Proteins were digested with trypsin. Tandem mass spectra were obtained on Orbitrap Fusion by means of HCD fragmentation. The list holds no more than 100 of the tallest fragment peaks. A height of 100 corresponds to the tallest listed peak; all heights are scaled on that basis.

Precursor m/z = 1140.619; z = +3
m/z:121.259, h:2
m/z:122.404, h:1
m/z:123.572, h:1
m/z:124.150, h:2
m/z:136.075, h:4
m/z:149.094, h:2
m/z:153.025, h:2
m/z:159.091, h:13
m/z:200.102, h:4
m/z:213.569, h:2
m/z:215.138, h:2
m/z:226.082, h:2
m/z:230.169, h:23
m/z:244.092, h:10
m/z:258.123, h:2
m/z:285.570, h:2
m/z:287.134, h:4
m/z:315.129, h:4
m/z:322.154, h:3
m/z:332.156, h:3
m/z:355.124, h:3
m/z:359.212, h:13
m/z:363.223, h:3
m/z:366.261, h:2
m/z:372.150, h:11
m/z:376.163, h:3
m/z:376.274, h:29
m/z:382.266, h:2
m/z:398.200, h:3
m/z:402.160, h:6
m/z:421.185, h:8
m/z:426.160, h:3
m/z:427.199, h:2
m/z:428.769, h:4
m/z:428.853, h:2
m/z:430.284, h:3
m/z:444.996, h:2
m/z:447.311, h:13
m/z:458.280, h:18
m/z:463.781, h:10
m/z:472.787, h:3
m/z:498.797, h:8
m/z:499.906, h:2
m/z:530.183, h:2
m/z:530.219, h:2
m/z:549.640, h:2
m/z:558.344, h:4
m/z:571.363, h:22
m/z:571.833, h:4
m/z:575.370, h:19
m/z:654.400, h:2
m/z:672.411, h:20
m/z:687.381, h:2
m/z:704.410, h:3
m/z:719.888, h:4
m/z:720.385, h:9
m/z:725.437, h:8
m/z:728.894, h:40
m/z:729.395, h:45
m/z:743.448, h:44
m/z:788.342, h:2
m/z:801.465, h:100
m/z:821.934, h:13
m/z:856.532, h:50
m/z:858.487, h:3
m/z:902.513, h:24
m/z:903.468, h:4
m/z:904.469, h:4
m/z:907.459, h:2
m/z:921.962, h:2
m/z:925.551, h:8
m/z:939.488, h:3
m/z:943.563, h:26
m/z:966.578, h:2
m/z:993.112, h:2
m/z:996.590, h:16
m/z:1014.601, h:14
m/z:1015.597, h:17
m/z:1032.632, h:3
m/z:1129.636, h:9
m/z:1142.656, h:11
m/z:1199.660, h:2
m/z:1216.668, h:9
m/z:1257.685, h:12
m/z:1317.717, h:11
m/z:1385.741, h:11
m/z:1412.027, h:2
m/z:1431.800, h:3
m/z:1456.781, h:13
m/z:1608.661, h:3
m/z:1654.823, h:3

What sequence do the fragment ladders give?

With m/z 1140.619 and charge 3+, the precursor has a neutral mass of 3418.835 Da.

y ladder, read from the C-terminal end, beginning with water plus a proton (19.018):
y1 376.274: +357.256 = K(+229.16)
y2 447.311: +71.037 = A
y3 575.370: +128.059 = Q
y4 704.410: +129.040 = E
y5 801.465: +97.055 = P
y6 902.513: +101.048 = T
y7 1015.597: +113.084 = L/I
y8 1129.636: +114.039 = N
y9 1216.668: +87.032 = S
y10 1317.717: +101.049 = T
MH+ minus the last y ion: 2102.13 = unidentified residues

In the b series, reading runs from the N-terminus and begins at a proton (1.007):
b1 359.212: +358.205 = E with the terminal +229.16
b2 458.280: +99.068 = V
b3 571.363: +113.083 = L/I
b4 672.411: +101.048 = T
b5 743.448: +71.037 = A
b6 856.532: +113.084 = L/I
b7 943.563: +87.031 = S
b8 1014.601: +71.038 = A
b9 1142.656: +128.055 = Q
b10 1257.685: +115.029 = D
b11 1385.741: +128.056 = Q
b12 1456.781: +71.040 = A

Given the precursor mass, the b ion at 1456.781 and the y ion at 1317.717 break bonds that are 646.35 apart: unidentified residues

Together the steps give (+229.16)-EVLTALSAQDQA<646.35>TSNLTPEQAK(+229.16), with each open stretch written as its mass. Read L as L or I.

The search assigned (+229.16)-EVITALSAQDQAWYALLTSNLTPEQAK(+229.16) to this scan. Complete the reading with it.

646.35: WYALL, 646.348 by calculation
Its calculated mass is 3418.839 Da, and the precursor gives 3418.835.

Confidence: 99%
What each peak is: {"y5": 801.47, "b6": 856.53, "b5": 743.45, "y1": 376.27, "b7": 943.56, "y6": 902.51, "whole tag": 230.17, "b3": 571.36, "b4": 672.41, "y3": 575.37, "b2": 458.28, "y7": 1015.60, "b8-H2O": 996.59, "b8": 1014.60, "imm W": 159.09, "y2": 447.31, "b12": 1456.78, "b1": 359.21, "b10": 1257.69, "b9": 1142.66, "y10": 1317.72, "b11": 1385.74, "int. QDQ": 372.15, "int. QD": 244.09, "y8": 1129.64, "y9": 1216.67, "b5-H2O": 725.44, "b7-H2O": 925.55, "int. AWY": 421.19, "int. SAQD": 402.16, "int. SAQ": 287.13, "int. AQ": 200.10, "imm Y": 136.08, "y3-NH3": 558.34, "int. AQD": 315.13, "a2": 430.28, "y4": 704.41, "b4-H2O": 654.40, "y4-NH3": 687.38, "int. AW": 258.12, "int. IT": 215.14}